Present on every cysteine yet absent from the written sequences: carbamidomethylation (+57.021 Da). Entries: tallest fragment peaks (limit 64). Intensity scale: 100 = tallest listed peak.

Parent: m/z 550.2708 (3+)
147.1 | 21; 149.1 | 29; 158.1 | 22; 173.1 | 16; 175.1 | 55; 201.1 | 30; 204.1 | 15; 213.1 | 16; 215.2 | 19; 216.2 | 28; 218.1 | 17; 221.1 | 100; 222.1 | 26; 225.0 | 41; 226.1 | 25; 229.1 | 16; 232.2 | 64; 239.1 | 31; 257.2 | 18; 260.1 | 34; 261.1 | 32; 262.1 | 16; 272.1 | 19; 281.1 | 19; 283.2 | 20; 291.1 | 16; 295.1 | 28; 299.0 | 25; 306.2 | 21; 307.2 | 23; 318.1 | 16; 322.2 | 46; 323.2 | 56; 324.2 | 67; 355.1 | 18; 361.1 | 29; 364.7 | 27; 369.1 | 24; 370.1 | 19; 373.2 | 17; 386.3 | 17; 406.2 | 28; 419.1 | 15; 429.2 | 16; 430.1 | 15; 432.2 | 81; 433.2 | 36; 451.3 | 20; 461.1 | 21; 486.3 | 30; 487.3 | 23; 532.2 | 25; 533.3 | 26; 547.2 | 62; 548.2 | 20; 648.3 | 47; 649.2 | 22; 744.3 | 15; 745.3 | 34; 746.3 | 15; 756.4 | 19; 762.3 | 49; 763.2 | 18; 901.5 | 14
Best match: N(deam)GKKVEVMNTDAEGR
Estimated confidence: high
Chemical formula: C66H113N21O26S | Theoretical neutral mass: 1647.7886 Da | Backbone bonds with an ion: 10 of 14 | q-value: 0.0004 | From protein: Peptidase B (pepB, P58473) | Position in protein: 267-281 | Order not fixed by the main ion series: N1-G2, V5-V7
Fragment assignments:
- 158.1: y1-NH3
- 173.1: b2
- 175.1: y1
- 215.2: b4++ or y2-NH3
- 232.2: y2
- 361.1: y3
- 429.2: b4
- 432.2: y4
- 547.2: y5
- 548.2: y5 isotope
- 648.3: y6
- 649.2: y6 isotope
- 756.4: b7
- 762.3: y7
- 763.2: y7 isotope

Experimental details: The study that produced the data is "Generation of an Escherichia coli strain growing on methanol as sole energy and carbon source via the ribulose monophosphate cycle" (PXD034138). organism=Escherichia coli. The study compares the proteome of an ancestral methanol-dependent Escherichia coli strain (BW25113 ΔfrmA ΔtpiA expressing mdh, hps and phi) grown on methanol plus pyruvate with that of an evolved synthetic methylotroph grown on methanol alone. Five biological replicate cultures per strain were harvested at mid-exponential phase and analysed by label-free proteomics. Sample details: material: cells. The sample was digested using trypsin. The instrument in this experiment was Orbitrap Fusion Lumos. Fragment masses are of low resolution, good to about 0.5 m/z.